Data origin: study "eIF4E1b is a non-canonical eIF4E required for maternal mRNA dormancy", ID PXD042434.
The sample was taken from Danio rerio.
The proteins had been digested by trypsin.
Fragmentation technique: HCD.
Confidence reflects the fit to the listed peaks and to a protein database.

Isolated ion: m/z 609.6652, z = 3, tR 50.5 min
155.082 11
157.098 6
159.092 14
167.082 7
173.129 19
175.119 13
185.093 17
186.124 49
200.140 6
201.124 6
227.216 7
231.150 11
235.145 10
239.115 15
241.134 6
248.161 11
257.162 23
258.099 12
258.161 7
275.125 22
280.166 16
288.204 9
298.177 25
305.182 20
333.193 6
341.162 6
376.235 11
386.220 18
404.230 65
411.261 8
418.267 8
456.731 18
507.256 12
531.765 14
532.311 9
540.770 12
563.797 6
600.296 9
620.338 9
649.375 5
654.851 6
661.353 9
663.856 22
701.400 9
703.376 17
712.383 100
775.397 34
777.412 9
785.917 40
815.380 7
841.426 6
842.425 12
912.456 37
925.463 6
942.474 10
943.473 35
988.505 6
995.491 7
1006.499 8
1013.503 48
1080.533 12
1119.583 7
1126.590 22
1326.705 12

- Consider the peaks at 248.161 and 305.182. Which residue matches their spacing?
  Observed 57.021, residue mass 57.021, matched to glycine (G).

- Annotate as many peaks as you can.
  m/z 248.161: y2
m/z 305.182: y3
m/z 418.267: y4
m/z 532.311: y5
m/z 661.353: y6
m/z 775.397: y7
m/z 912.456: y8
m/z 456.731: y8^2
m/z 1013.503: y9
m/z 507.256: y9^2
m/z 1126.590: y10
m/z 563.797: y10^2
m/z 620.338: y11^2
m/z 1326.705: y12
m/z 663.856: y12^2
m/z 712.383: y13^2
m/z 785.917: y14^2
m/z 257.162: b3
m/z 404.230: b4
m/z 701.400: b7
m/z 201.124: y4-NH3^2
m/z 995.491: y9-H2O
m/z 654.851: y12-H2O^2
m/z 703.376: y13-H2O^2
m/z 386.220: b4-H2O
m/z 376.235: a4
m/z 157.098: internal PS-CO
m/z 167.082: internal PS-H2O
m/z 185.093: internal PS
m/z 186.124: internal GK
m/z 239.115: internal TH
m/z 280.166: internal PSL-H2O
m/z 298.177: internal PSL
m/z 333.193: internal GKF
m/z 411.261: internal PSLL

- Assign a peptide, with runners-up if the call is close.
  #1 AGKFPSLLTHNENLGTK (near certain, 99%)